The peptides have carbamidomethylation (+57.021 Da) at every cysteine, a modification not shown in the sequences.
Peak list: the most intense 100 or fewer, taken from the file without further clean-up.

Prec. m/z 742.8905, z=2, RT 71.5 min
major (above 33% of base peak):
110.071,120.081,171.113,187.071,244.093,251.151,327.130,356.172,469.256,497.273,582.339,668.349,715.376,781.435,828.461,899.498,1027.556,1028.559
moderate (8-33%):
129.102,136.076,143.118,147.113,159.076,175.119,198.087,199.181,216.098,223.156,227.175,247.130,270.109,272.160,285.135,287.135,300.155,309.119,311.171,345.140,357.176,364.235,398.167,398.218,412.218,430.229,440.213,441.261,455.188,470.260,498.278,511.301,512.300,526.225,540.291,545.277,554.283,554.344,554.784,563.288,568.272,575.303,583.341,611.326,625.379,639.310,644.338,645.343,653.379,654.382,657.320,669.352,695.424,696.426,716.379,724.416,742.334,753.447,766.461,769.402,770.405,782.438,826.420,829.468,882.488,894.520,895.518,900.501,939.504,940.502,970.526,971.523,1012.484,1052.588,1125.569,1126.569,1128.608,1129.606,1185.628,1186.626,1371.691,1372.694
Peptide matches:
1. LGEGTGAAIAFHLLD: 99%
Theoretical neutral mass: 1483.7671 Da
Precursor error: -0.4 ppm
Matched intensity: 56%
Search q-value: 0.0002
Observed mass: 1483.766 Da
Termini: one end was not made by the enzyme
Residues the ladder does not order: G6-A7, L14-D15
Fragment matches: y2 +LD 247.13 | y4 +HL 497.27 | y5 +F 644.34 | y6 +A 715.38 | y7 +I 828.46 | y8 +A 899.50 | y10 +GA 1027.56 | y11 +T 1128.61 | y12 +G 1185.63 | y14 +GE 1371.69 | b2 +LG 171.11 | b3 +E 300.16 | b8 657.32 | b12 1125.57 | b12(2+) 563.29 | b5-H2O 440.21 | b7-H2O 568.27 | b8-H2O 639.31 | b12-H2O(2+) 554.28 | a2 143.12 | a3 272.16 | GTG-H2O internal 198.09 | GTG internal 216.10 | GEG internal 244.09 | GTGA internal 287.14 | GEGT internal 345.14 | AFH internal 356.17 | HLL internal 364.24 | FHL internal 398.22 | IAFH internal 469.26 | FHLL internal 511.30 | imm. H 110.07 | imm. F 120.08 | AFH internal 13C 357.18 | IAFH internal 13C 470.26 | y4 13C 498.28 | b12-H2O(2+) 13C 554.78 | y5 13C 645.34 | y6 13C 716.38 | y7 13C 829.47 | y8 13C 900.50 | y10 13C 1028.56 | b12 13C 1126.57 | y11 13C 1129.61 | y12 13C 1186.63 | y14 13C 1372.69

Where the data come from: Enzyme used for proteolysis: trypsin. The spectra come from Orbitrap Exploris 480, and fragmentation was by HCD.